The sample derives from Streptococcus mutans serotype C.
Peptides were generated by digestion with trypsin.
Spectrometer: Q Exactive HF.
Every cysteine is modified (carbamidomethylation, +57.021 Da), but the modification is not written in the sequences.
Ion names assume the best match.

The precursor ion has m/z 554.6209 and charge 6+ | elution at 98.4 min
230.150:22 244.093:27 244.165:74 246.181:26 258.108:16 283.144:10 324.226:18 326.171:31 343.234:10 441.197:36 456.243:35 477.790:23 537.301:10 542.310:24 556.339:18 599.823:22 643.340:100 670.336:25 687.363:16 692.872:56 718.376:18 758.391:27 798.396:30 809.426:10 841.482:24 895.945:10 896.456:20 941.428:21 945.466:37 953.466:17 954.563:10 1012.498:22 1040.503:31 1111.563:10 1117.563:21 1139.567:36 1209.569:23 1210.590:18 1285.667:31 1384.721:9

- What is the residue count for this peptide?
  Length: 29 residues.

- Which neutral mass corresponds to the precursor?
  With 1.00728 as the proton mass, (m/z − 1.00728) × 6 = 3321.682 Da.

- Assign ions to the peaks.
  246.181 y2, 556.339 y5, 841.482 y7, 954.563 y8, 477.790 y8(2+), 542.310 y9(2+), 599.823 y10(2+), 1285.667 y11, 643.340 y11(2+), 1384.721 y12, 692.872 y12(2+), 758.391 y13(2+), 895.945 y16(2+), 230.150 b2, 456.243 b4, 670.336 b6, 798.396 b7, 945.466 b8, 1209.569 b10, 537.301 b5-H2O, 244.093 int. DQ, 324.226 int. PLL, 326.171 int. PEV, 441.197 int. PEVD

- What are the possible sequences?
    KTPEVDQFYTPLLSSTMVSDELERPNVVK (confident)

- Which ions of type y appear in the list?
  y2, y5, y7, y8, y9, y10, y11, y12, y13 and y16.

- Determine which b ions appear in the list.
  b2, b4, b6, b7, b8 and b10.

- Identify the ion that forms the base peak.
  The signal at m/z 643.340 is annotated y11(2+): the last 11 residues (SDELERPNVVK), charge 2+.

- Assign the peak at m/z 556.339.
  The peak at m/z 556.339 is assigned to y5, which represents the last 5 residues (PNVVK), charge 1+.